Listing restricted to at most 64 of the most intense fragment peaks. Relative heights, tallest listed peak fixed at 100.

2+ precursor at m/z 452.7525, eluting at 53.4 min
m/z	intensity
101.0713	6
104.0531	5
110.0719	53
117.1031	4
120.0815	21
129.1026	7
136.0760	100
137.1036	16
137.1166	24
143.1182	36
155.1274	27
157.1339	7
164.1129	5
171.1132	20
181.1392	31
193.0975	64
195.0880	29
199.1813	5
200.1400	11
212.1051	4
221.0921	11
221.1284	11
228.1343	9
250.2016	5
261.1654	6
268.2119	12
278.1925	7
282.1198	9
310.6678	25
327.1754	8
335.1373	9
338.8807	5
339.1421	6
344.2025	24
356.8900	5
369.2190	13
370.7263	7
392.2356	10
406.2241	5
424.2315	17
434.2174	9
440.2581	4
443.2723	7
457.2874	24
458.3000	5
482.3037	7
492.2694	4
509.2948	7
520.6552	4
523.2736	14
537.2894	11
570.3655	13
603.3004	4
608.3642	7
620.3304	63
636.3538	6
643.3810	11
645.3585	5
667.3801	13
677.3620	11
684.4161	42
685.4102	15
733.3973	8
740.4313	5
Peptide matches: {"GYNLIYR[Label:13C(6)]": "confident, 99%"}
Modifications: a heavy SILAC label on R7
Elemental formula: C36[13C]6H63N11O11
Bond coverage: 5 of 6
Species: Homo sapiens
Assigned peaks:
101.0713	6	?
104.0531	5	?
110.0719	53	?
117.1031	4	?
120.0815	21	?
129.1026	7	?
136.0760	100	immonium Y
137.1036	16	?
137.1166	24	?
143.1182	36	?
155.1274	27	?
157.1339	7	?
164.1129	5	y1-NH3
171.1132	20	?
181.1392	31	y1
193.0975	64	a2
195.0880	29	?
199.1813	5	?
200.1400	11	?
212.1051	4	?
221.0921	11	b2
221.1284	11	?
228.1343	9	?
250.2016	5	?
261.1654	6	?
268.2119	12	?
278.1925	7	?
282.1198	9	?
310.6678	25	?
327.1754	8	y2-NH3
335.1373	9	b3
338.8807	5	?
339.1421	6	?
344.2025	24	y2
356.8900	5	?
369.2190	13	?
370.7263	7	?
392.2356	10	?
406.2241	5	?
424.2315	17	?
434.2174	9	?
440.2581	4	y3-NH3
443.2723	7	?
457.2874	24	y3
458.3000	5	?
482.3037	7	?
492.2694	4	?
509.2948	7	?
520.6552	4	?
523.2736	14	?
537.2894	11	?
570.3655	13	y4
603.3004	4	?
608.3642	7	?
620.3304	63	?
636.3538	6	?
643.3810	11	?
645.3585	5	?
667.3801	13	?
677.3620	11	?
684.4161	42	y5
685.4102	15	?
733.3973	8	?
740.4313	5	?

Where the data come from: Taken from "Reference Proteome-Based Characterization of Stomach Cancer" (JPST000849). Source organism: Homo sapiens. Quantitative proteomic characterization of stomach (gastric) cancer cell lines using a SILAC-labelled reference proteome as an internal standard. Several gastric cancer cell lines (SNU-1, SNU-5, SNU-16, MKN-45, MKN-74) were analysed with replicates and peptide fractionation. Sample conditions: strain: SNU-1; material: cells; health: stomach cancer; fraction: fraction 7. Digestion enzyme: trypsin. Measured on Q Exactive (HCD).